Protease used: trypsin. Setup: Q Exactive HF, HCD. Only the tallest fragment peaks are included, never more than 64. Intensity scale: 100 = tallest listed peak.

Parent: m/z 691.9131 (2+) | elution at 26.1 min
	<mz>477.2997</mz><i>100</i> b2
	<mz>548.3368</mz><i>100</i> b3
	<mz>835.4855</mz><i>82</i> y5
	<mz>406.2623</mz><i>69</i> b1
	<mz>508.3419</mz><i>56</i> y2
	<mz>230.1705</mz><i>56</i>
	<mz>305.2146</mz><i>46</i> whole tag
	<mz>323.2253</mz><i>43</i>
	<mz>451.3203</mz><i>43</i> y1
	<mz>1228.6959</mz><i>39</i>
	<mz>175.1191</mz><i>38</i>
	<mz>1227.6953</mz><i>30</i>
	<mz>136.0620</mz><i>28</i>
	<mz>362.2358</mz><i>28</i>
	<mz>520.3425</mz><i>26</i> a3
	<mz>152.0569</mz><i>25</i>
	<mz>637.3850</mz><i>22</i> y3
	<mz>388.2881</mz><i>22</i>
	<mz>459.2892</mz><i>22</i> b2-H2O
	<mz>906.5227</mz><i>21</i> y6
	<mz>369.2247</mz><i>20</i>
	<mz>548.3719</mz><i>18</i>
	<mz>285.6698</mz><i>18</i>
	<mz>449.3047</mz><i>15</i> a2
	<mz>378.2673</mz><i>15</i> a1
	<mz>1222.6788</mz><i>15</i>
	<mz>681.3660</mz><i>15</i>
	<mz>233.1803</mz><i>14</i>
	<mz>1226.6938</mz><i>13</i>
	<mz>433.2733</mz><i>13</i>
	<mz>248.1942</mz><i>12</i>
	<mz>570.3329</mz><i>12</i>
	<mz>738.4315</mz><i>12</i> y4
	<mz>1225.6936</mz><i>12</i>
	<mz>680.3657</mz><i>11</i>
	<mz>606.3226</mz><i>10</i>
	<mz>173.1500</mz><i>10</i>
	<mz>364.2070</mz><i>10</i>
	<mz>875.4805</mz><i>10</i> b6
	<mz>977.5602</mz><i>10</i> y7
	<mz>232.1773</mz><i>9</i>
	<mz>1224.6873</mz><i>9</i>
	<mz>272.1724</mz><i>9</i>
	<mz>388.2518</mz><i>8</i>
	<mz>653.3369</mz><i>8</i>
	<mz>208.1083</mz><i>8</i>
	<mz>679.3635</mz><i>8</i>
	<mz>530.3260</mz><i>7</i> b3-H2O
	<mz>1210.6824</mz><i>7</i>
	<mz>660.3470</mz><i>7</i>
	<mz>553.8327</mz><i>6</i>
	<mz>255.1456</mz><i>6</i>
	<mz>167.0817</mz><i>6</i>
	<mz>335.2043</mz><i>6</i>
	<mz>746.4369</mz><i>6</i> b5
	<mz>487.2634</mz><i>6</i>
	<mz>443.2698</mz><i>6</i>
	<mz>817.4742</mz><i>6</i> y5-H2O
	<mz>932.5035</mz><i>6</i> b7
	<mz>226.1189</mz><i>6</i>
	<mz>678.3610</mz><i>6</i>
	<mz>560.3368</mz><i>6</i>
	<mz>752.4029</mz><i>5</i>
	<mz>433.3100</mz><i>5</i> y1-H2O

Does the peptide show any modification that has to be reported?
Yes, modified as follows: a TMTpro tag on the N-terminus and a TMTpro tag on K8.

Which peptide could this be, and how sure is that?
(+304.21)-TAAPTEGK(+304.21)
Posterior probability: 99%

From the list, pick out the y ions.
y1, y2, y3, y4, y5, y6 and y7.

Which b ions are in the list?
b1, b2, b3, b5, b6 and b7.

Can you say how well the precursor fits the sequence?
+3.9 ppm, based on a calculated m/z of 691.9104.

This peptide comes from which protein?
RNA-binding protein 15 (Rbm15, Q0VBL3), residues 734 to 741.